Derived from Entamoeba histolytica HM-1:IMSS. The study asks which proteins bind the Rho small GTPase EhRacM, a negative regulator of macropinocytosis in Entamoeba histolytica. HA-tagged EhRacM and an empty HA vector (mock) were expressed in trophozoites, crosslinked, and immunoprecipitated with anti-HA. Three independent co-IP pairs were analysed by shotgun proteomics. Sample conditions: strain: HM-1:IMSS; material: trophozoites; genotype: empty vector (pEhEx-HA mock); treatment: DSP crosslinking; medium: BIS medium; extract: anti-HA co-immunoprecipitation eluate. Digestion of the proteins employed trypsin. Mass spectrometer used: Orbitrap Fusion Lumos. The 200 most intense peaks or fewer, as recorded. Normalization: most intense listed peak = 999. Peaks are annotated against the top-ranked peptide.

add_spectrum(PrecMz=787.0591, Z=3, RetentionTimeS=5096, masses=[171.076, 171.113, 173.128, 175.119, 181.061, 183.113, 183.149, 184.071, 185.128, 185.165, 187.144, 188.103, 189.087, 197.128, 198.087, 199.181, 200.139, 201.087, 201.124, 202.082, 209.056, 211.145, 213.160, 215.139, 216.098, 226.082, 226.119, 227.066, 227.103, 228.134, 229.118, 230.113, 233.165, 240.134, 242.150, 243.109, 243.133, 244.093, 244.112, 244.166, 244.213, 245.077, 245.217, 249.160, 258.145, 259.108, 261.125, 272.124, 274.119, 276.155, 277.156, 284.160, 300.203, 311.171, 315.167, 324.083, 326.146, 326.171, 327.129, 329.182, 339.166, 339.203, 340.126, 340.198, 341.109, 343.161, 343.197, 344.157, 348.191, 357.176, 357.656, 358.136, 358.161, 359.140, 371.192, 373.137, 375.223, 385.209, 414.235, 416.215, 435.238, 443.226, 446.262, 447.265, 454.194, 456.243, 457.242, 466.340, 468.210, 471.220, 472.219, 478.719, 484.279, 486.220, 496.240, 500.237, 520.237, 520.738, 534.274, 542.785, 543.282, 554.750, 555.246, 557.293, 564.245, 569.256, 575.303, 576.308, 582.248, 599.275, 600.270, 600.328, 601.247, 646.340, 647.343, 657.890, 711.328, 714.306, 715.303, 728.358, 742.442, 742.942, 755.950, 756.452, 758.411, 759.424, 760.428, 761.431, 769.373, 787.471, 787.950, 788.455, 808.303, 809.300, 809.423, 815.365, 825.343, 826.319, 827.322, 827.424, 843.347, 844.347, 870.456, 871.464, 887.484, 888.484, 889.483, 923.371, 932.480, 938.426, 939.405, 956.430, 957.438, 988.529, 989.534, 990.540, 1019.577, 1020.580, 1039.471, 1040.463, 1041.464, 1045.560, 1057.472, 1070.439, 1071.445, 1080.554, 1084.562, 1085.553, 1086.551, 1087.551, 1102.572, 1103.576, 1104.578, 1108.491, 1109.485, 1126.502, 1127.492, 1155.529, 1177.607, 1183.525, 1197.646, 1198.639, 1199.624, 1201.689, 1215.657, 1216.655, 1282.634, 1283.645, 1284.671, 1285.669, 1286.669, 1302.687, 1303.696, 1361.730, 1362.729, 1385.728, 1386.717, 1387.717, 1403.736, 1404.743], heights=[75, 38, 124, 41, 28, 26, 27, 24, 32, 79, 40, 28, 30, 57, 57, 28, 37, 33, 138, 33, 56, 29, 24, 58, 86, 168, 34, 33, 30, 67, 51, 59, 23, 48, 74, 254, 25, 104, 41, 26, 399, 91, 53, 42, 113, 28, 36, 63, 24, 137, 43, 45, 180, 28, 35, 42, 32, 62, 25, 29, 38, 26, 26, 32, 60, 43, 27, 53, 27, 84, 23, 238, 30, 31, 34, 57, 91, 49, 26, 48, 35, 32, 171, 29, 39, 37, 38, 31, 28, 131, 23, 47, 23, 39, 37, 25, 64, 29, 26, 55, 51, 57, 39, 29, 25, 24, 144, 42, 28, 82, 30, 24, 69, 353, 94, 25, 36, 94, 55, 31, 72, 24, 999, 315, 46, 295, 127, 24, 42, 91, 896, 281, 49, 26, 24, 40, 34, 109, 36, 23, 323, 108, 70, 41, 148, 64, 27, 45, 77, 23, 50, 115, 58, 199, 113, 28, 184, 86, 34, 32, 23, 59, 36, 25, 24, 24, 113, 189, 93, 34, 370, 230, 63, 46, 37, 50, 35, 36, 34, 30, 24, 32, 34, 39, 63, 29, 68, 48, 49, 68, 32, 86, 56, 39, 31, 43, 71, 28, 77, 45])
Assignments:
internal-TS-H2O 171.076
internal-AV 171.113
internal-SI-CO 173.128
internal-SI-H2O 183.113
internal-LA 185.128
internal-IT-CO 187.144
internal-NT-CO 188.103
internal-TS 189.087
internal-IT-H2O 197.128
internal-NT-H2O 198.087
internal-IN-CO 200.139
internal-AE 201.087
internal-SI 201.124
internal-IT 215.139
internal-NT 216.098
b2-NH3 226.082
internal-DE-H2O 227.066
internal-IN 228.134
internal-DL 229.118
internal-TQ 230.113
internal-LQ 242.150
b2 243.109
internal-EI 243.133
internal-QD 244.093
b2 13C 244.112
internal-DE 245.077
y2-H2O 258.145
internal-AEA 272.124
y2 276.155
y2 13C 277.156
internal-INT-H2O 311.171
internal-SIN 315.167
internal-NTQ-H2O 326.146
internal-INT 329.182
b3-H2O 340.126
b3-NH3 341.109
internal-TQL 343.197
internal-NTQ 344.157
internal-QDL 357.176
b3 358.136
internal-DEI 358.161
b3 13C 359.140
internal-AEAV 371.192
internal-QDE 373.137
y3 375.223
internal-LAEA 385.209
internal-TQLA 414.235
internal-TSIN 416.215
y8-H2O++ 435.238
a4 443.226
y4 446.262
y4 13C 447.265
b4-NH3 454.194
internal-INTQ 457.242
b4 471.220
b4 13C 472.219
internal-LQDE 486.220
y10-H2O++ 542.785
y10-H2O++ 13C 543.282
y5-H2O 557.293
y5 575.303
y5 13C 576.308
b5-NH3 582.248
b5 599.275
y6 646.340
y6 13C 647.343
b6 714.306
b6 13C 715.303
y7 759.424
y7 13C 760.428
y7 13C2 761.431
b7-H2O 825.343
b7-NH3 826.319
b7-NH3 13C 827.322
b7 843.347
b7 13C 844.347
y8-NH3 870.456
y8-NH3 13C 871.464
y8 887.484
y8 13C 888.484
y8 13C2 889.483
b8-H2O 938.426
b8-NH3 939.405
b8 956.430
b8 13C 957.438
y9 988.529
y9 13C 989.534
y9 13C2 990.540
b9-H2O 1039.471
b9 1057.472
y10-H2O 1084.562
y10-NH3 1085.553
y10-NH3 13C 1086.551
y10-NH3 13C2 1087.551
y10 1102.572
y10 13C 1103.576
y10 13C2 1104.578
b10-H2O 1126.502
y11-H2O 1197.646
y11-NH3 1198.639
y11 1215.657
y11 13C 1216.655
y12-H2O 1284.671
y12-NH3 1285.669
y12-NH3 13C 1286.669
y12 1302.687
y12 13C 1303.696
y13-H2O 1385.728
y13-NH3 1386.717
y13-NH3 13C 1387.717
y13 1403.736
y13 13C 1404.743
Peptide: NQDLQDEITSINTQLAEAVEK (confident, 99%)
Mods: none
Elemental formula: C98H163N27O40
Monoisotopic mass: 2358.1551 Da
Precursor error: +0.2 ppm
Matched intensity: 58%
Bond coverage: 18 of 20
Protein match: Myosin heavy chain (EHI_140720, C4M3P4)
Precursor neutral mass: 2358.155 Da
Order taken from the database: N1-Q2, E20-K21